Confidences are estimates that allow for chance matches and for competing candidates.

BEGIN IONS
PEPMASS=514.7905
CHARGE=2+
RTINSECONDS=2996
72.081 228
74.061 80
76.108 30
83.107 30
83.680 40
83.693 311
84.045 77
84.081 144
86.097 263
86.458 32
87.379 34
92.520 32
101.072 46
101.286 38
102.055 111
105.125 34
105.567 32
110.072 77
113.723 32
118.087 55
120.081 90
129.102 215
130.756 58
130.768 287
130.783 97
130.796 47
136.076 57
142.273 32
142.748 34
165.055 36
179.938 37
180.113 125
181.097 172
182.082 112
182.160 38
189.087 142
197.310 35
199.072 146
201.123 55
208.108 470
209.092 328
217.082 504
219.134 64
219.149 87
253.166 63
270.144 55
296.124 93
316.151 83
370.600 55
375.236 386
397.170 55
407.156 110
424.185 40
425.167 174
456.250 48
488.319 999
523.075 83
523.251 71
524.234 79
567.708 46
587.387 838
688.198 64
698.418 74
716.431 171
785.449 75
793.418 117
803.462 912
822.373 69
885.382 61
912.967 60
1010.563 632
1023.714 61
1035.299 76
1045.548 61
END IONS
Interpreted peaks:
- 118.087: y1
- 219.134: y2
- 375.236: y3
- 488.319: y4
- 587.387: y5
- 716.431: y6
- 803.462: y7
- 456.250: b8²⁺
- 201.123: y2-H2O
- 698.418: y6-H2O
- 785.449: y7-H2O
- 208.108: b2-H2O
- 209.092: b2-NH3
- 296.124: b3-NH3
- 424.185: b4-H2O
- 425.167: b4-NH3
- 523.251: b5-H2O
- 524.234: b5-NH3
- 793.418: b7-NH3
- 101.072: a1
- 189.087: internal SE-CO
- 199.072: internal SE-H2O
- 217.082: internal SE
- 316.151: internal SEV
- 72.081: imm. V
- 74.061: imm. T
- 84.045: imm. E-H2O
- 86.097: imm. L/I
- 102.055: imm. E
Candidate: QPSEVLRTV - 99%
Calculated mass: 1027.5662 Da
Error: +0.2 ppm
Cleavages seen: 7 of 8
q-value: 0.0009
Protein match: ETS-related transcription factor Elf-1 (ELF1, P32519)
Protein positions: 363-371
Organism: Homo sapiens

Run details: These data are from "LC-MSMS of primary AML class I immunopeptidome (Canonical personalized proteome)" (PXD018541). Species of origin: Homo sapiens. Experimental condition: material: leukemic blasts; clinical group: acute myeloid leukemia; extract: MHC class I peptides. The peptides were analyzed without enzymatic digestion. Acquired on Q Exactive HF.